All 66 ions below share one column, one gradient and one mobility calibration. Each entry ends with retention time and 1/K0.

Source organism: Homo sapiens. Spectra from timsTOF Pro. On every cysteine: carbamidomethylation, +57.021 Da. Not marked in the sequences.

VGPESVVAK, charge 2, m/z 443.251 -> 1/K0 0.788, RT 28.1 min
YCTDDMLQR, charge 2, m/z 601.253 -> 1/K0 0.907, RT 36.7 min
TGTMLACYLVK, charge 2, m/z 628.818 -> 1/K0 0.956, RT 61.0 min
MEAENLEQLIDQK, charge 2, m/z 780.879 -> 1/K0 1.039, RT 67.5 min
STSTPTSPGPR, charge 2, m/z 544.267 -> 1/K0 0.839, RT 17.3 min
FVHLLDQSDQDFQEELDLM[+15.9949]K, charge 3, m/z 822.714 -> 1/K0 0.970, RT 75.8 min
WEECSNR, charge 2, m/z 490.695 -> 1/K0 0.825, RT 13.8 min
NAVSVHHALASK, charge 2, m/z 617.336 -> 1/K0 0.935, RT 14.2 min
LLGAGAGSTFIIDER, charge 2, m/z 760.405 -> 1/K0 1.035, RT 66.8 min
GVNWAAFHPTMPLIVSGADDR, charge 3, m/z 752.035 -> 1/K0 0.919, RT 82.9 min
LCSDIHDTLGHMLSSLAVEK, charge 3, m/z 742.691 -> 1/K0 0.933, RT 79.6 min
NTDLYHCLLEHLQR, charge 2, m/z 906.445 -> 1/K0 1.134, RT 70.3 min
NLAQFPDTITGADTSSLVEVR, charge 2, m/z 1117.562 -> 1/K0 1.245, RT 80.2 min
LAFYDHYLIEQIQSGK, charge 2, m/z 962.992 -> 1/K0 1.169, RT 71.4 min
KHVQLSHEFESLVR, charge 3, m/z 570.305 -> 1/K0 0.870, RT 39.0 min
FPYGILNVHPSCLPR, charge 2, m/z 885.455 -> 1/K0 1.169, RT 68.6 min
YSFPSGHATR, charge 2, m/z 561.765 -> 1/K0 0.884, RT 24.8 min
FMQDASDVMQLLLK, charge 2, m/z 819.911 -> 1/K0 1.108, RT 97.5 min
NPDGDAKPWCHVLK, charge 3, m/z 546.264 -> 1/K0 0.841, RT 37.2 min
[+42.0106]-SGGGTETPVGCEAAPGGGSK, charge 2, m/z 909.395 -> 1/K0 1.104, RT 37.1 min
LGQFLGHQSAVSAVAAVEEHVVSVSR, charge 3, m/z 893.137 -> 1/K0 1.164, RT 77.4 min
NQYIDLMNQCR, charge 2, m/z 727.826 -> 1/K0 0.995, RT 51.1 min
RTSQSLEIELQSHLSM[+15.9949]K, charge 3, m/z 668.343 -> 1/K0 0.952, RT 45.4 min
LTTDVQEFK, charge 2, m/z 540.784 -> 1/K0 0.867, RT 37.1 min
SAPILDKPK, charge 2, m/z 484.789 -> 1/K0 0.853, RT 20.8 min
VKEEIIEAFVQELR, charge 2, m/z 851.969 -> 1/K0 1.115, RT 83.2 min
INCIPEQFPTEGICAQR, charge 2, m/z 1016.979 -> 1/K0 1.178, RT 62.1 min
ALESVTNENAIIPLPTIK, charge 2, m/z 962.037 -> 1/K0 1.167, RT 81.7 min
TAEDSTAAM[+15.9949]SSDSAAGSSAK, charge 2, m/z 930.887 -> 1/K0 1.118, RT 18.6 min
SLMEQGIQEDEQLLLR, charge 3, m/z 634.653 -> 1/K0 0.893, RT 82.4 min
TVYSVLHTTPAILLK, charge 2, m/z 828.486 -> 1/K0 1.127, RT 69.6 min
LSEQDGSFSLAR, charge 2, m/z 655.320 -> 1/K0 0.950, RT 44.5 min
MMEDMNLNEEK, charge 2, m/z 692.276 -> 1/K0 0.974, RT 41.6 min
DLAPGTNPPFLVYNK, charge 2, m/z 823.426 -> 1/K0 1.068, RT 71.1 min
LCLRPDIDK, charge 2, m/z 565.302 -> 1/K0 0.915, RT 37.1 min
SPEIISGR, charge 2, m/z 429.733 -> 1/K0 0.773, RT 26.3 min
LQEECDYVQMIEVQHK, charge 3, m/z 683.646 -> 1/K0 0.924, RT 56.3 min
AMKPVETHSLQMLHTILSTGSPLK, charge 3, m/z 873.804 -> 1/K0 1.062, RT 70.6 min
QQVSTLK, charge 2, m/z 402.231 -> 1/K0 0.778, RT 11.2 min
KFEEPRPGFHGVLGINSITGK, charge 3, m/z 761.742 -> 1/K0 0.930, RT 54.4 min
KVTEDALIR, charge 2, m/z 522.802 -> 1/K0 0.862, RT 27.1 min
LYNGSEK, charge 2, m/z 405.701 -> 1/K0 0.783, RT 13.2 min
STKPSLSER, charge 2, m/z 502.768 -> 1/K0 0.850, RT 9.2 min
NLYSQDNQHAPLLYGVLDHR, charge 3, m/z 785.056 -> 1/K0 1.018, RT 61.7 min
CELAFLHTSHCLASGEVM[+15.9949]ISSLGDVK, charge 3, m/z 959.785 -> 1/K0 1.192, RT 70.9 min
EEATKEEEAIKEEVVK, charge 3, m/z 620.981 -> 1/K0 0.915, RT 39.5 min
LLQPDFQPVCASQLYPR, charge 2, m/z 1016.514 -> 1/K0 1.199, RT 75.0 min
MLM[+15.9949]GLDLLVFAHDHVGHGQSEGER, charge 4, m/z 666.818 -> 1/K0 0.969, RT 69.9 min
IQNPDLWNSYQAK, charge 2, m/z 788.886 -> 1/K0 1.039, RT 52.2 min
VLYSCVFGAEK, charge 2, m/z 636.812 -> 1/K0 0.930, RT 53.4 min
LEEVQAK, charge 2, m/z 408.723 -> 1/K0 0.780, RT 15.9 min
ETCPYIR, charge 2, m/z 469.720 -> 1/K0 0.844, RT 25.3 min
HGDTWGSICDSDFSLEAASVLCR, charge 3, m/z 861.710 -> 1/K0 1.101, RT 83.3 min
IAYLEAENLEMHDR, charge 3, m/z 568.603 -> 1/K0 0.855, RT 52.2 min
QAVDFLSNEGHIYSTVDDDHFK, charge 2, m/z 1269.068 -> 1/K0 1.315, RT 63.9 min
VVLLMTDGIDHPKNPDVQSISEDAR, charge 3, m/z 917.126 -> 1/K0 1.049, RT 61.4 min
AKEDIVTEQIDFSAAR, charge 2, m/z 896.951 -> 1/K0 1.110, RT 53.5 min
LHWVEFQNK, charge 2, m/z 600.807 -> 1/K0 0.930, RT 42.7 min
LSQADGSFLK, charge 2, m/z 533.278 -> 1/K0 0.876, RT 39.4 min
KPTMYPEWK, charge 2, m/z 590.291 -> 1/K0 0.929, RT 34.7 min
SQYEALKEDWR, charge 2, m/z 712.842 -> 1/K0 1.001, RT 39.7 min
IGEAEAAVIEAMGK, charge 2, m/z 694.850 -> 1/K0 1.008, RT 65.7 min
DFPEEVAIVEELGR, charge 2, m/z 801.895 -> 1/K0 1.019, RT 91.7 min
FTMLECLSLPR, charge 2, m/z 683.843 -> 1/K0 0.968, RT 78.6 min
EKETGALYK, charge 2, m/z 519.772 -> 1/K0 0.848, RT 13.9 min
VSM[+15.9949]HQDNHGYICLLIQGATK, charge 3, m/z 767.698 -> 1/K0 0.940, RT 57.2 min